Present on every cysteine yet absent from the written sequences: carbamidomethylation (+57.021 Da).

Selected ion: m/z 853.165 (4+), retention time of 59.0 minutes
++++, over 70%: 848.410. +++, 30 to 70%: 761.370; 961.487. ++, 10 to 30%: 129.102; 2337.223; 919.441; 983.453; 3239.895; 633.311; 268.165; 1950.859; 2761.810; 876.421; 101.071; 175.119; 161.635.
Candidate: GKELM[Oxidation]WNFRELSENSQQAANVLSGACGLQR
How sure: 60%
Other possibilities: none
Neutral mass: 3408.631 Da
Assigned peaks:
- y1, 175.119
- y5, 633.311
- y8, 848.410
- y9, 961.487
- b6, 761.370
- b15++, 919.441
- b16++, 983.453
- immonium Q, 101.071

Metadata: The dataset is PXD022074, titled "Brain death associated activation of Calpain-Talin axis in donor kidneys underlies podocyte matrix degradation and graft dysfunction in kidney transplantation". Organism(s): Homo sapiens. Sample details: run type: fraction series; material: kidney cortex biopsy, pooled; fraction: gel slice 12. The peptides come from proteins digested with trypsin. The experiment used Q Exactive HF as its mass spectrometer.